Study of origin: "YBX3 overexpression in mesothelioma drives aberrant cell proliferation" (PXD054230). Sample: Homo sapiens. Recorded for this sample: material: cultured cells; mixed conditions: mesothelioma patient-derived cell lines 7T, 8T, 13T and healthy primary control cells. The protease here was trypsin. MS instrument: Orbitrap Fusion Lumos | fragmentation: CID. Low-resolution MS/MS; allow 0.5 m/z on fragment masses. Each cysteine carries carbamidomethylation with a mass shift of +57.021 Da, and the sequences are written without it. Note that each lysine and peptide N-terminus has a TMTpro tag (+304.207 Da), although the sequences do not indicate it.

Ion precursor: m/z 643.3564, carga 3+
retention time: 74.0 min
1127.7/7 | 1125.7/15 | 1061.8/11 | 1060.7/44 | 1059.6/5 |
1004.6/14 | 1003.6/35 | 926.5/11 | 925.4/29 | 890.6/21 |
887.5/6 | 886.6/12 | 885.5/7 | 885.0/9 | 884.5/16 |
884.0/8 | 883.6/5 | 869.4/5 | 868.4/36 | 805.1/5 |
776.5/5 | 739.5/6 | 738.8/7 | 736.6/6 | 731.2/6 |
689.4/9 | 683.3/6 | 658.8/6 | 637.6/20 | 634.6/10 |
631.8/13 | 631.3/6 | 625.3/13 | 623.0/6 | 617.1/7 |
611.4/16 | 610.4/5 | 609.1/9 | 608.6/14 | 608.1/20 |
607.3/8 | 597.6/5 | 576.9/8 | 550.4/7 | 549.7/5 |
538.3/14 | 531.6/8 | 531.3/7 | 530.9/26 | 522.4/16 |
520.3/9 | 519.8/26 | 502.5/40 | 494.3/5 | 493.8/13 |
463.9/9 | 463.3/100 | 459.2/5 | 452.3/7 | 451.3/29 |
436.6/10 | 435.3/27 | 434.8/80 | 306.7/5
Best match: ASLLSNLGPCCK (confident)
Modifications: only the fixed ones
Molecular formula: C70[13C]14H144N18[15N]4O24S2
Theoretical neutral mass: 1927.0516 Da
Precursor error: -2.2 ppm
Intensity explained: 63%
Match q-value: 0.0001
Protein: Zinc finger CCCH domain-containing protein 13 (ZC3H13, Q5T200)
Protein positions: 1582-1593
Taxon: Homo sapiens
Peak identities: 463.3: b2, 434.8: y4 2+, 1060.7: b8, 502.5: b7 2+, 868.4: y4, 1003.6: b7, 451.3: y1, 925.4: y5, 435.3: a2, 519.8: y6 2+, 530.9: b8 2+, 890.6: b6, 637.6: prec-H2O 3+, 611.4: y2, 1004.6: b7 M+1, 1061.8: b8 M+1, 926.5: y5 M+1, 689.4: b4, 576.9: y7 2+, 452.3: y1 M+1, 739.5: b11 2+, 776.5: b5, 869.4: y4 M+1